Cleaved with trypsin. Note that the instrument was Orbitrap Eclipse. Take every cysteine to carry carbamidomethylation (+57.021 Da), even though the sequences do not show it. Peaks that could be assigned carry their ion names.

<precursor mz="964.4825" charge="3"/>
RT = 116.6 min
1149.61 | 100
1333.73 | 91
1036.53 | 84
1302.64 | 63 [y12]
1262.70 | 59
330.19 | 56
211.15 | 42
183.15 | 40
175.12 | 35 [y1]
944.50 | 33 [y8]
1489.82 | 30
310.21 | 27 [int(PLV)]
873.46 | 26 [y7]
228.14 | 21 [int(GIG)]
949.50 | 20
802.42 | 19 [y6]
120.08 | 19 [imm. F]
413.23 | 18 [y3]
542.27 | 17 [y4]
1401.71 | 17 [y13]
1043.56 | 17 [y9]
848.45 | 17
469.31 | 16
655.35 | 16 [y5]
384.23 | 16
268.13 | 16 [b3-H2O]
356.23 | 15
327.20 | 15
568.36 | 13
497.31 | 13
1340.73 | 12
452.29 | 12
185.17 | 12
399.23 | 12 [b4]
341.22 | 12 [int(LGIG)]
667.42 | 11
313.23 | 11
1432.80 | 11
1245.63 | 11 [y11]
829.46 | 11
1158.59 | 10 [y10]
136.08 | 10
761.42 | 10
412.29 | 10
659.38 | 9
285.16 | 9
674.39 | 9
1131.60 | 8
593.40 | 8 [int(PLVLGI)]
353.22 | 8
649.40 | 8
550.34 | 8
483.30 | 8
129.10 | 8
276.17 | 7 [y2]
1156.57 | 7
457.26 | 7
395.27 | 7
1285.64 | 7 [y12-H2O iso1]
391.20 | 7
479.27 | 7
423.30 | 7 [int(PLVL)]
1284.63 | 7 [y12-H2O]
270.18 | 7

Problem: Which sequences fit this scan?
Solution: STPLVLGIGDNEM(+15.99)FVGSDVAAFIEHTR [99%]
Probable co-eluting peptide: VLGGLGVAIISTSSGLLTDR (2+, m/z 965.06): b3 270.18, b4 327.20, y3 391.20, b6 497.31, b8 667.42, y6 674.39, y7 761.42, y8 848.45, y9 949.50, y10 1036.53, y11 1149.61, y12 1262.70, y13 1333.73, y14 1432.80, y15 1489.82